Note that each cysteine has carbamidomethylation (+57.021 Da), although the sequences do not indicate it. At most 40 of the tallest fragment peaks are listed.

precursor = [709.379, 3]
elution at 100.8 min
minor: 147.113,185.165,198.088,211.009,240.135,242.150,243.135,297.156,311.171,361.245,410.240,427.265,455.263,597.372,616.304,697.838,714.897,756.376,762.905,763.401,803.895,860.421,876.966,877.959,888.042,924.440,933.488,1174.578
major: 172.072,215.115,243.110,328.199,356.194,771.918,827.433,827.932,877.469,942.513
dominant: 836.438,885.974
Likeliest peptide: GGGALVENTTTGLSRDVHTLK
Reliability: 90%
Modifications: none
Formula: C89H152N28O32
Bond coverage: 9 of 20
Neutral mass: 2125.115 Da
Order not shown by the fragments: T9-D16, V17-H18, T19-L20
Peak assignments: y1 (147.113) | b3 (172.072) | a4 (215.115) | internal GAL (242.150) | b4 (243.110) | a5 (328.199) | b5 (356.194) | y3 (361.245) | a6 (427.265) | b6 (455.263) | y5 (597.372) | y13^2 (714.897) | b16-H2O^2 (756.376) | y14-NH3^2 (763.401) | y14^2 (771.918) | y15-H2O^2 (827.433) | y15-NH3^2 (827.932) | y15^2 (836.438) | y16-H2O^2 (876.966) | y16-H2O^2+i (877.469) | y16^2 (885.974) | y17^2 (942.513)

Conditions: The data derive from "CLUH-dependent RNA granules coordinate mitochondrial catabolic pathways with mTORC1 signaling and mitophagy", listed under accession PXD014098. The origin of the sample is Mus musculus. Sample details: material: primary hepatocytes; genotype: liver-specific Cluh knockout. The protease here was trypsin. For these measurements the instrument was Q Exactive and fragmentation was done by HCD.